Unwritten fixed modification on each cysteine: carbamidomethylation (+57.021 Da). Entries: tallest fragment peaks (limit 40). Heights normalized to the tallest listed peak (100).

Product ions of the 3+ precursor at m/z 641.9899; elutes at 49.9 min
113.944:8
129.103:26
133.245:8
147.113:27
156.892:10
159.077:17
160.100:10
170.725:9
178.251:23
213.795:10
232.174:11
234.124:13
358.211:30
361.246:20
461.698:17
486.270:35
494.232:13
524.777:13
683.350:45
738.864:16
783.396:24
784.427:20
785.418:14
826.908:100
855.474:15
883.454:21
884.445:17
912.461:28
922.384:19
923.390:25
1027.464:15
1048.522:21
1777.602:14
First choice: TGISAEPIKEDDTEYKK
Posterior probability: 0.90
Other contenders: none found
Modified residues: none
Chemical formula: C83H134N20O32
Calculated monoisotopic mass: 1922.9473 Da
Bond coverage: 6 of 16
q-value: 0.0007
Precursor neutral mass: 1922.948 Da
Peak labels: {"129.103": "y1-H2O", "147.113": "y1", "159.077": "b2", "683.350": "y11^2", "738.864": "y12-H2O^2", "783.396": "y6", "826.908": "y14^2", "883.454": "y15^2", "1027.464": "y8"}

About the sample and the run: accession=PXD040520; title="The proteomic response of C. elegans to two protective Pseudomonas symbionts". Derived from Caenorhabditis elegans. Sample conditions: material: whole body; genotype: wild type; treatment: Escherichia coli OP50 (control); time: 12 h post L4 (young adult); medium: peptone-free medium plates. Digested with trypsin. Instrument = Orbitrap Fusion Lumos; fragmentation = HCD.